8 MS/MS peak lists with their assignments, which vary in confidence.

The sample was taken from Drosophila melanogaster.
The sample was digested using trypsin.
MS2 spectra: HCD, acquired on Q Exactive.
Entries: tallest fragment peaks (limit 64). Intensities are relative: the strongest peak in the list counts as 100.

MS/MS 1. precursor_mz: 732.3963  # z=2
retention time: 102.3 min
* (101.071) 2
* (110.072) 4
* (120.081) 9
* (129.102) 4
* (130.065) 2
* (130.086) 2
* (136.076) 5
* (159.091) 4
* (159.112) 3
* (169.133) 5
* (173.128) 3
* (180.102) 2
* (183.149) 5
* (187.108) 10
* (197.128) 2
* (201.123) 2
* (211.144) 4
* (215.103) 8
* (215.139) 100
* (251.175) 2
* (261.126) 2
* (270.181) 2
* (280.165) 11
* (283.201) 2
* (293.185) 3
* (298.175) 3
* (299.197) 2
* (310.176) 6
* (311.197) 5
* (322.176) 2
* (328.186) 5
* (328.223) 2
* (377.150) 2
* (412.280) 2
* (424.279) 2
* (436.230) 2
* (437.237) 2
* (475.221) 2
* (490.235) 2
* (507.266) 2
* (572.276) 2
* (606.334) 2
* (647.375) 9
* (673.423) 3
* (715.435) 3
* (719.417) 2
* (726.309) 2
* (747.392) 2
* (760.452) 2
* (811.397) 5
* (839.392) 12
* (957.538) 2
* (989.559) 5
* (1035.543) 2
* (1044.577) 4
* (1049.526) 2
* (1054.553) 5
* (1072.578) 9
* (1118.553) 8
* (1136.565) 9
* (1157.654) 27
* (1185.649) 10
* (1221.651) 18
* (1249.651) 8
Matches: {"TLISN[Deamidated]QSGVKM[Oxidation]LR": "very weak, 25%"}
Precursor neutral mass: 1462.778 Da
Assignments:
* (101.071) 2 <Imm-Q>
* (110.072) 4 <?>
* (120.081) 9 <?>
* (129.102) 4 <?>
* (130.065) 2 <?>
* (130.086) 2 <?>
* (136.076) 5 <?>
* (159.091) 4 <?>
* (159.112) 3 <?>
* (169.133) 5 <?>
* (173.128) 3 <?>
* (180.102) 2 <?>
* (183.149) 5 <?>
* (187.108) 10 <?>
* (197.128) 2 <b2-H2O+>
* (201.123) 2 <?>
* (211.144) 4 <?>
* (215.103) 8 <?>
* (215.139) 100 <b2+>
* (251.175) 2 <?>
* (261.126) 2 <?>
* (270.181) 2 <?>
* (280.165) 11 <?>
* (283.201) 2 <?>
* (293.185) 3 <?>
* (298.175) 3 <?>
* (299.197) 2 <?>
* (310.176) 6 <?>
* (311.197) 5 <?>
* (322.176) 2 <?>
* (328.186) 5 <?>
* (328.223) 2 <b3+>
* (377.150) 2 <?>
* (412.280) 2 <?>
* (424.279) 2 <?>
* (436.230) 2 <?>
* (437.237) 2 <?>
* (475.221) 2 <?>
* (490.235) 2 <?>
* (507.266) 2 <?>
* (572.276) 2 <?>
* (606.334) 2 <?>
* (647.375) 9 <?>
* (673.423) 3 <?>
* (715.435) 3 <?>
* (719.417) 2 <y6+>
* (726.309) 2 <?>
* (747.392) 2 <?>
* (760.452) 2 <?>
* (811.397) 5 <?>
* (839.392) 12 <?>
* (957.538) 2 <?>
* (989.559) 5 <?>
* (1035.543) 2 <?>
* (1044.577) 4 <?>
* (1049.526) 2 <y9+>
* (1054.553) 5 <?>
* (1072.578) 9 <?>
* (1118.553) 8 <y10-H2O+>
* (1136.565) 9 <y10+>
* (1157.654) 27 <?>
* (1185.649) 10 <y11-CH4SO+>
* (1221.651) 18 <?>
* (1249.651) 8 <y11+>

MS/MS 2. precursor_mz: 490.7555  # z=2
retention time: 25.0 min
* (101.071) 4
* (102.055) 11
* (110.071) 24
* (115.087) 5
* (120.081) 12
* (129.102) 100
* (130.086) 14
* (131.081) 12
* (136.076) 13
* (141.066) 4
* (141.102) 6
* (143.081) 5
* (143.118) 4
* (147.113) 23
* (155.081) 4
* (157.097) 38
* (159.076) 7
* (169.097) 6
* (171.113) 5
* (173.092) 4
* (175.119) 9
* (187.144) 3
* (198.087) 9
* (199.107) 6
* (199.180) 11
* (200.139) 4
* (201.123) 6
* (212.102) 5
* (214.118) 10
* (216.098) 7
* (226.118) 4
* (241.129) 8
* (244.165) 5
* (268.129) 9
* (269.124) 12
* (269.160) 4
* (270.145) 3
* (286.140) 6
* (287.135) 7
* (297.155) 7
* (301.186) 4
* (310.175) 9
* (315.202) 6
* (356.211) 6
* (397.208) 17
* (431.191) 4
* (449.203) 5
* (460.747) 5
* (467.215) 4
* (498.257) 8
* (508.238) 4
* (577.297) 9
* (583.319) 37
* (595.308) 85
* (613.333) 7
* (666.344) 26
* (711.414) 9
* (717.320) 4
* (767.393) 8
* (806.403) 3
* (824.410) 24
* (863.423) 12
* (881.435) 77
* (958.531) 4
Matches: unassigned
Precursor neutral mass: 979.496 Da

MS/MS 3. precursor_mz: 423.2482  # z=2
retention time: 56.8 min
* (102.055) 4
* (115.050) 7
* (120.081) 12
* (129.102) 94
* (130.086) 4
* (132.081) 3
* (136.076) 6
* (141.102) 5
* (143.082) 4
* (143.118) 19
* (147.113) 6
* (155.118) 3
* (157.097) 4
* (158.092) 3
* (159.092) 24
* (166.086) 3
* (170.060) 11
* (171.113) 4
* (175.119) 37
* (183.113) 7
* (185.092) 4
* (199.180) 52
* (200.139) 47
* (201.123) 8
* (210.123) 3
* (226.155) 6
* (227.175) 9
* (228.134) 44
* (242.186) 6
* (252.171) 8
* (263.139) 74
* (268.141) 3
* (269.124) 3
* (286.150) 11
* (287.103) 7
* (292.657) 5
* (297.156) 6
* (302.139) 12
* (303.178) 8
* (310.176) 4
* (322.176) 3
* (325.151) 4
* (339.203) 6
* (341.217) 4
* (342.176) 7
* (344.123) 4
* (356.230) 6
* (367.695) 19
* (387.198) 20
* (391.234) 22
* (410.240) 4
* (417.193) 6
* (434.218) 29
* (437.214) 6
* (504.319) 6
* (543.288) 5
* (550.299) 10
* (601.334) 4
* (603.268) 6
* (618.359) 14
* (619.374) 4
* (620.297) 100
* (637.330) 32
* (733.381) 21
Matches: {"GGINIKPF": "very strong, 99%"}
Elemental formula: C40H64N10O10
Cleavages seen: 6 of 7
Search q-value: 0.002
Precursor neutral mass: 844.482 Da
Cleavage: one end was not made by the enzyme
Assignments:
* (102.055) 4 <?>
* (115.050) 7 <b2+>
* (120.081) 12 <Imm-F>
* (129.102) 94 <?>
* (130.086) 4 <?>
* (132.081) 3 <?>
* (136.076) 6 <?>
* (141.102) 5 <?>
* (143.082) 4 <?>
* (143.118) 19 <?>
* (147.113) 6 <?>
* (155.118) 3 <?>
* (157.097) 4 <?>
* (158.092) 3 <?>
* (159.092) 24 <?>
* (166.086) 3 <y1+>
* (170.060) 11 <?>
* (171.113) 4 <?>
* (175.119) 37 <?>
* (183.113) 7 <?>
* (185.092) 4 <?>
* (199.180) 52 <?>
* (200.139) 47 <a3+>
* (201.123) 8 <?>
* (210.123) 3 <b3-H2O+>
* (226.155) 6 <?>
* (227.175) 9 <?>
* (228.134) 44 <b3+>
* (242.186) 6 <?>
* (252.171) 8 <?>
* (263.139) 74 <y2+>
* (268.141) 3 <?>
* (269.124) 3 <?>
* (286.150) 11 <?>
* (287.103) 7 <?>
* (292.657) 5 <?>
* (297.156) 6 <?>
* (302.139) 12 <?>
* (303.178) 8 <?>
* (310.176) 4 <?>
* (322.176) 3 <?>
* (325.151) 4 <b4-NH3+>
* (339.203) 6 <?>
* (341.217) 4 <internal-INI>
* (342.176) 7 <b4+>
* (344.123) 4 <?>
* (356.230) 6 <internal-NIK>
* (367.695) 19 <?>
* (387.198) 20 <?>
* (391.234) 22 <y3+>
* (410.240) 4 <?>
* (417.193) 6 <?>
* (434.218) 29 <?>
* (437.214) 6 <?>
* (504.319) 6 <y4+>
* (543.288) 5 <?>
* (550.299) 10 <?>
* (601.334) 4 <y5-NH3+>
* (603.268) 6 <?>
* (618.359) 14 <y5+>
* (619.374) 4 <?>
* (620.297) 100 <?>
* (637.330) 32 <?>
* (733.381) 21 <?>

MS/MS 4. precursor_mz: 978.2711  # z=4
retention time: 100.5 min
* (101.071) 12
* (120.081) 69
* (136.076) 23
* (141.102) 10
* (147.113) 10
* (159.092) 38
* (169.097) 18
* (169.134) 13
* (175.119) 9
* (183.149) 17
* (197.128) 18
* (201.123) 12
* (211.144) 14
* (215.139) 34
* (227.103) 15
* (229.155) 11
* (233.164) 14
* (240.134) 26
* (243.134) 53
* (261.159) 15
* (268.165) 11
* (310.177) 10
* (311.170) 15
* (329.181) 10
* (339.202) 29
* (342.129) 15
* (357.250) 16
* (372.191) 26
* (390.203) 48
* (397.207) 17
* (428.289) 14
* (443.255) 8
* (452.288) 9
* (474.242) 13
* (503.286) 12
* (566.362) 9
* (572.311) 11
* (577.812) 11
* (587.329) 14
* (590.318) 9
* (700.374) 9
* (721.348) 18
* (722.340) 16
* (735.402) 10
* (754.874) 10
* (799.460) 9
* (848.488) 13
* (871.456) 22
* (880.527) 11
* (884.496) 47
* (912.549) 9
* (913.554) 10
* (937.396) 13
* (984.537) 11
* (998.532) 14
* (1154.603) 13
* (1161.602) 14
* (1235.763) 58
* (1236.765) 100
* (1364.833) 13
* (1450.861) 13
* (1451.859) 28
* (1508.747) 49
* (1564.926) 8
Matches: {"IPSLMSLELSTPAAAAPVAEPIQLPSYYNPSIINANR isolated at M+1": "strong, 90%"}
Elemental formula: C176H282N44O54S
Cleavages seen: 10 of 36
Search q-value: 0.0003
Precursor neutral mass: 3909.055 Da (M+1 peak)
Assignments:
* (101.071) 12 <Imm-Q>
* (120.081) 69 <?>
* (136.076) 23 <Imm-Y>
* (141.102) 10 <?>
* (147.113) 10 <?>
* (159.092) 38 <?>
* (169.097) 18 <?>
* (169.134) 13 <?>
* (175.119) 9 <y1+>
* (183.149) 17 <a2+>
* (197.128) 18 <?>
* (201.123) 12 <?>
* (211.144) 14 <b2+>
* (215.139) 34 <?>
* (227.103) 15 <?>
* (229.155) 11 <?>
* (233.164) 14 <?>
* (240.134) 26 <internal-PAA>
* (243.134) 53 <?>
* (261.159) 15 <?>
* (268.165) 11 <internal-APV>
* (310.177) 10 <?>
* (311.170) 15 <internal-PAAA>
* (329.181) 10 <?>
* (339.202) 29 <internal-PIQ>
* (342.129) 15 <?>
* (357.250) 16 <?>
* (372.191) 26 <?>
* (390.203) 48 <?>
* (397.207) 17 <internal-PVAE>
* (428.289) 14 <?>
* (443.255) 8 <?>
* (452.288) 9 <internal-PIQL>
* (474.242) 13 <y4+>
* (503.286) 12 <?>
* (566.362) 9 <?>
* (572.311) 11 <?>
* (577.812) 11 <?>
* (587.329) 14 <y5+>
* (590.318) 9 <?>
* (700.374) 9 <?>
* (721.348) 18 <?>
* (722.340) 16 <?>
* (735.402) 10 <?>
* (754.874) 10 <y13++>
* (799.460) 9 <?>
* (848.488) 13 <?>
* (871.456) 22 <b8+>
* (880.527) 11 <?>
* (884.496) 47 <y8+>
* (912.549) 9 <?>
* (913.554) 10 <?>
* (937.396) 13 <?>
* (984.537) 11 <b9+>
* (998.532) 14 <y9+>
* (1154.603) 13 <b11-H2O+>
* (1161.602) 14 <y10+>
* (1235.763) 58 <?>
* (1236.765) 100 <?>
* (1364.833) 13 <?>
* (1450.861) 13 <?>
* (1451.859) 28 <?>
* (1508.747) 49 <y13+>
* (1564.926) 8 <?>

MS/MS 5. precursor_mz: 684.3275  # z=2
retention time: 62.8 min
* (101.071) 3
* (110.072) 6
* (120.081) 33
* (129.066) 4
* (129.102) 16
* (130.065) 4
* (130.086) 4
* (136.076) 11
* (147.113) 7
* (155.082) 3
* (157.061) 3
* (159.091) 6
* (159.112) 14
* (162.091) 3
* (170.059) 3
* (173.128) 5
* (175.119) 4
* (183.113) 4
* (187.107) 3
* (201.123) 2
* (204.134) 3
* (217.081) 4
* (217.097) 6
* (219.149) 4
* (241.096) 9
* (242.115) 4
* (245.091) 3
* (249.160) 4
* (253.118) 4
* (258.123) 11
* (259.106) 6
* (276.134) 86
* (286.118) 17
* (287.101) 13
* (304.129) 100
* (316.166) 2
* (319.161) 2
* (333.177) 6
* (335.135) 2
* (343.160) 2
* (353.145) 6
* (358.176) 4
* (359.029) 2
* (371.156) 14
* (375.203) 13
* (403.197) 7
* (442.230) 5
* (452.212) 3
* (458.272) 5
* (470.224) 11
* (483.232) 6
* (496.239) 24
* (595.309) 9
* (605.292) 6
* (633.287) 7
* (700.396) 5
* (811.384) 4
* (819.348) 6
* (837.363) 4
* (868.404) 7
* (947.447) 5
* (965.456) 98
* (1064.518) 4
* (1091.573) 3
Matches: {"[Acetyl]-NFVPGSEVYGEK": "moderate, 80%"}
Precursor neutral mass: 1366.640 Da
Assignments:
* (101.071) 3 <?>
* (110.072) 6 <?>
* (120.081) 33 <Imm-F>
* (129.066) 4 <a1+>
* (129.102) 16 <y1-H2O+>
* (130.065) 4 <?>
* (130.086) 4 <y1-NH3+>
* (136.076) 11 <Imm-Y>
* (147.113) 7 <y1+>
* (155.082) 3 <internal-PG>
* (157.061) 3 <b1+>
* (159.091) 6 <?>
* (159.112) 14 <?>
* (162.091) 3 <?>
* (170.059) 3 <?>
* (173.128) 5 <?>
* (175.119) 4 <?>
* (183.113) 4 <?>
* (187.107) 3 <?>
* (201.123) 2 <?>
* (204.134) 3 <?>
* (217.081) 4 <internal-SE>
* (217.097) 6 <?>
* (219.149) 4 <?>
* (241.096) 9 <?>
* (242.115) 4 <internal-PGS>
* (245.091) 3 <?>
* (249.160) 4 <?>
* (253.118) 4 <?>
* (258.123) 11 <?>
* (259.106) 6 <?>
* (276.134) 86 <a2+>
* (286.118) 17 <b2-H2O+>
* (287.101) 13 <b2-NH3+>
* (304.129) 100 <b2+>
* (316.166) 2 <?>
* (319.161) 2 <?>
* (333.177) 6 <y3+>
* (335.135) 2 <?>
* (343.160) 2 <?>
* (353.145) 6 <?>
* (358.176) 4 <?>
* (359.029) 2 <?>
* (371.156) 14 <internal-PGSE>
* (375.203) 13 <a3+>
* (403.197) 7 <b3+>
* (442.230) 5 <?>
* (452.212) 3 <?>
* (458.272) 5 <?>
* (470.224) 11 <internal-PGSEV>
* (483.232) 6 <y9++>
* (496.239) 24 <y4+>
* (595.309) 9 <y5+>
* (605.292) 6 <?>
* (633.287) 7 <internal-PGSEVY>
* (700.396) 5 <?>
* (811.384) 4 <y7+>
* (819.348) 6 <?>
* (837.363) 4 <?>
* (868.404) 7 <y8+>
* (947.447) 5 <y9-H2O+>
* (965.456) 98 <y9+>
* (1064.518) 4 <y10+>
* (1091.573) 3 <?>

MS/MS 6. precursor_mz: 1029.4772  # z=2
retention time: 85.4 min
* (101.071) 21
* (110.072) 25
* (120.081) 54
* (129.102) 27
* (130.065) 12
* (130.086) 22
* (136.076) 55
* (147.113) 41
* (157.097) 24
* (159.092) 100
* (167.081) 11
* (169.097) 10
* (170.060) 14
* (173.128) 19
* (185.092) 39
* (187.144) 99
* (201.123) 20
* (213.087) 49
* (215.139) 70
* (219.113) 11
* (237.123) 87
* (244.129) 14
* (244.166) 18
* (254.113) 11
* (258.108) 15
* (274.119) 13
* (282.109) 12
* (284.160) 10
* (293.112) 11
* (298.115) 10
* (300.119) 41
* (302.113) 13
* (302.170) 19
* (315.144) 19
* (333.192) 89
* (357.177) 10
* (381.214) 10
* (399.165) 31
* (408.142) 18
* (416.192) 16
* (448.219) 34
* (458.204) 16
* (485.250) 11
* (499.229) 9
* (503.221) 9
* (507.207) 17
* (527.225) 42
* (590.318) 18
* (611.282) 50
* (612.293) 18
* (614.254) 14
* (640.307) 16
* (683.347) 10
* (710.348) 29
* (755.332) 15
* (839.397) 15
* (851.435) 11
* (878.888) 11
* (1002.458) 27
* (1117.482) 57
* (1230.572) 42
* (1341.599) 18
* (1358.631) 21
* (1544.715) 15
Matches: {"TLSPDWQIDYEVYDWK": "very strong, 99%"}
Elemental formula: C97H132N20O30
Cleavages seen: 13 of 15
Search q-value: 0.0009
Precursor neutral mass: 2056.940 Da
Cleavage: one end was not made by the enzyme
Assignments:
* (101.071) 21 <Imm-Q>
* (110.072) 25 <?>
* (120.081) 54 <?>
* (129.102) 27 <y1-H2O+>
* (130.065) 12 <?>
* (130.086) 22 <y1-NH3+>
* (136.076) 55 <Imm-Y>
* (147.113) 41 <y1+>
* (157.097) 24 <internal-SP-CO>
* (159.092) 100 <Imm-W>
* (167.081) 11 <internal-SP-H2O>
* (169.097) 10 <?>
* (170.060) 14 <?>
* (173.128) 19 <internal-LS-CO>
* (185.092) 39 <internal-SP>
* (187.144) 99 <a2+>
* (201.123) 20 <internal-LS>
* (213.087) 49 <internal-PD>
* (215.139) 70 <b2+>
* (219.113) 11 <?>
* (237.123) 87 <?>
* (244.129) 14 <?>
* (244.166) 18 <?>
* (254.113) 11 <?>
* (258.108) 15 <?>
* (274.119) 13 <internal-DW-CO>
* (282.109) 12 <internal-SPD-H2O>
* (284.160) 10 <b3-H2O+>
* (293.112) 11 <internal-YE>
* (298.115) 10 <?>
* (300.119) 41 <internal-SPD>
* (302.113) 13 <internal-DW>
* (302.170) 19 <b3+>
* (315.144) 19 <internal-WQ>
* (333.192) 89 <y2+>
* (357.177) 10 <internal-QID>
* (381.214) 10 <b4-H2O+>
* (399.165) 31 <internal-PDW>
* (408.142) 18 <internal-DYE>
* (416.192) 16 <?>
* (448.219) 34 <y3+>
* (458.204) 16 <?>
* (485.250) 11 <?>
* (499.229) 9 <?>
* (503.221) 9 <?>
* (507.207) 17 <internal-DYEV>
* (527.225) 42 <internal-PDWQ>
* (590.318) 18 <?>
* (611.282) 50 <y4+>
* (612.293) 18 <?>
* (614.254) 14 <?>
* (640.307) 16 <internal-PDWQI>
* (683.347) 10 <?>
* (710.348) 29 <y5+>
* (755.332) 15 <internal-PDWQID>
* (839.397) 15 <y6+>
* (851.435) 11 <?>
* (878.888) 11 <y13++>
* (1002.458) 27 <y7+>
* (1117.482) 57 <y8+>
* (1230.572) 42 <y9+>
* (1341.599) 18 <y10-NH3+>
* (1358.631) 21 <y10+>
* (1544.715) 15 <y11+>

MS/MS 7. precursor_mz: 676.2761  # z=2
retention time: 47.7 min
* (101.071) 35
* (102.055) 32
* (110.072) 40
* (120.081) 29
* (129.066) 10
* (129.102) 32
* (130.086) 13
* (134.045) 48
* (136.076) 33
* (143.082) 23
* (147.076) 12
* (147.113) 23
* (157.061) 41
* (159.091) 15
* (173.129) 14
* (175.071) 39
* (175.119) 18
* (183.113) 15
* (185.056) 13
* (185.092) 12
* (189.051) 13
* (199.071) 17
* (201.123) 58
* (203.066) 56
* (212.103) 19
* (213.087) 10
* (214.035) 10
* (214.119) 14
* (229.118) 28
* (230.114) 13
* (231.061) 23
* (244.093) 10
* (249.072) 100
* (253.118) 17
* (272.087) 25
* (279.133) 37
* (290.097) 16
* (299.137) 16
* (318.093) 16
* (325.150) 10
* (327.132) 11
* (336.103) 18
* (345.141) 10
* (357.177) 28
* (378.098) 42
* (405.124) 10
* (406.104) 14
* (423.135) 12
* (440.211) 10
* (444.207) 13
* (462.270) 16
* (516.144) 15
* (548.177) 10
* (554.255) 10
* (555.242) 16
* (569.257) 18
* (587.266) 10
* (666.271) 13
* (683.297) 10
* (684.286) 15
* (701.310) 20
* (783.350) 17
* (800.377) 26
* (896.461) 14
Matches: {"N[Deamidated]LQTENVESSDD": "very strong, 98%"}
Elemental formula: C52H82N14O28
Cleavages seen: 9 of 11
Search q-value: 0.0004
Precursor neutral mass: 1350.538 Da
Assignments:
* (101.071) 35 <Imm-Q>
* (102.055) 32 <Imm-E>
* (110.072) 40 <?>
* (120.081) 29 <?>
* (129.066) 10 <?>
* (129.102) 32 <?>
* (130.086) 13 <?>
* (134.045) 48 <y1+>
* (136.076) 33 <?>
* (143.082) 23 <?>
* (147.076) 12 <?>
* (147.113) 23 <?>
* (157.061) 41 <?>
* (159.091) 15 <?>
* (173.129) 14 <?>
* (175.071) 39 <?>
* (175.119) 18 <?>
* (183.113) 15 <?>
* (185.056) 13 <?>
* (185.092) 12 <?>
* (189.051) 13 <?>
* (199.071) 17 <?>
* (201.123) 58 <a2+>
* (203.066) 56 <?>
* (212.103) 19 <?>
* (213.087) 10 <?>
* (214.035) 10 <?>
* (214.119) 14 <?>
* (229.118) 28 <b2+>
* (230.114) 13 <?>
* (231.061) 23 <y2-H2O+>
* (244.093) 10 <?>
* (249.072) 100 <y2+>
* (253.118) 17 <?>
* (272.087) 25 <internal-SSD-H2O>
* (279.133) 37 <?>
* (290.097) 16 <internal-SSD>
* (299.137) 16 <?>
* (318.093) 16 <y3-H2O+>
* (325.150) 10 <?>
* (327.132) 11 <internal-TEN-H2O>
* (336.103) 18 <y3+>
* (345.141) 10 <internal-TEN>
* (357.177) 28 <b3+>
* (378.098) 42 <?>
* (405.124) 10 <y4-H2O+>
* (406.104) 14 <?>
* (423.135) 12 <y4+>
* (440.211) 10 <b4-H2O+>
* (444.207) 13 <internal-TENV>
* (462.270) 16 <?>
* (516.144) 15 <?>
* (548.177) 10 <?>
* (554.255) 10 <?>
* (555.242) 16 <?>
* (569.257) 18 <b5-H2O+>
* (587.266) 10 <b5+>
* (666.271) 13 <?>
* (683.297) 10 <b6-H2O+>
* (684.286) 15 <b6-NH3+>
* (701.310) 20 <b6+>
* (783.350) 17 <b7-NH3+>
* (800.377) 26 <b7+>
* (896.461) 14 <?>

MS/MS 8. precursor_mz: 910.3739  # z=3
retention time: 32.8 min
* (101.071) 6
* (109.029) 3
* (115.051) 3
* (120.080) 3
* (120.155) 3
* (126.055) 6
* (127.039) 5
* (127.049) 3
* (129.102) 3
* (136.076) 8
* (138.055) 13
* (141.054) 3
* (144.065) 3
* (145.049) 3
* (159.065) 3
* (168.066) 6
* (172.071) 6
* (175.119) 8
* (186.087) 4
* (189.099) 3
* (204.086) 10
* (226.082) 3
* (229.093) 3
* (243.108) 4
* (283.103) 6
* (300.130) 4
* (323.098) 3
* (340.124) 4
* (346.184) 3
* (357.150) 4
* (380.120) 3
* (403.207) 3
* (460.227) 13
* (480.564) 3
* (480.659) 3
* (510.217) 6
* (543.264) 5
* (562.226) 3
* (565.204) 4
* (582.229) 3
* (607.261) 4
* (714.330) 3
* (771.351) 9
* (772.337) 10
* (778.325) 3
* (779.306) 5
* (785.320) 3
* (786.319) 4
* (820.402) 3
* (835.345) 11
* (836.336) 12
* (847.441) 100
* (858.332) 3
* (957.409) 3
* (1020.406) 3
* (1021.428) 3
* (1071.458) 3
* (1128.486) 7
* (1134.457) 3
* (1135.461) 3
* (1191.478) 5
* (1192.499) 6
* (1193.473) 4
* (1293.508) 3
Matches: {"GNQGGGQGFAGNNYN[Deamidated]TGGGGQGGNM[Oxidation]GGGNR": "very weak, 20%", "GNQGGGQGFAGNN[Deamidated]YNTGGGGQGGNM[Oxidation]GGGNR": "very weak, 20%", "GNQGGGQGFAGNNYNTGGGGQGGN[Deamidated]M[Oxidation]GGGNR": "very weak, 15%", "GNQGGGQGFAGN[Deamidated]NYNTGGGGQGGNM[Oxidation]GGGNR": "very weak, 15%"}
Precursor neutral mass: 2728.100 Da
Assignments, taking the likeliest candidate:
* (101.071) 6 <Imm-Q>
* (109.029) 3 <?>
* (115.051) 3 <?>
* (120.080) 3 <Imm-F>
* (120.155) 3 <?>
* (126.055) 6 <?>
* (127.039) 5 <?>
* (127.049) 3 <?>
* (129.102) 3 <?>
* (136.076) 8 <Imm-Y>
* (138.055) 13 <?>
* (141.054) 3 <?>
* (144.065) 3 <?>
* (145.049) 3 <?>
* (159.065) 3 <?>
* (168.066) 6 <?>
* (172.071) 6 <b2+>
* (175.119) 8 <y1+>
* (186.087) 4 <?>
* (189.099) 3 <?>
* (204.086) 10 <?>
* (226.082) 3 <?>
* (229.093) 3 <internal-GGN>
* (243.108) 4 <internal-QGG>
* (283.103) 6 <b3-NH3+>
* (300.130) 4 <b3+>
* (323.098) 3 <?>
* (340.124) 4 <b4-NH3+>
* (346.184) 3 <y3+>
* (357.150) 4 <b4+>
* (380.120) 3 <?>
* (403.207) 3 <y4+>
* (460.227) 13 <y5+>
* (480.564) 3 <?>
* (480.659) 3 <?>
* (510.217) 6 <?>
* (543.264) 5 <y6-CH4SO+>
* (562.226) 3 <?>
* (565.204) 4 <?>
* (582.229) 3 <b7-NH3+>
* (607.261) 4 <y6+>
* (714.330) 3 <y8-CH4SO+>
* (771.351) 9 <y9-CH4SO+>
* (772.337) 10 <?>
* (778.325) 3 <y8+>
* (779.306) 5 <?>
* (785.320) 3 <?>
* (786.319) 4 <b9-NH3+>
* (820.402) 3 <?>
* (835.345) 11 <y9+>
* (836.336) 12 <?>
* (847.441) 100 <?>
* (858.332) 3 <?>
* (957.409) 3 <?>
* (1020.406) 3 <?>
* (1021.428) 3 <?>
* (1071.458) 3 <?>
* (1128.486) 7 <?>
* (1134.457) 3 <y13+>
* (1135.461) 3 <y13+ isotope>
* (1191.478) 5 <y14+>
* (1192.499) 6 <?>
* (1193.473) 4 <?>
* (1293.508) 3 <?>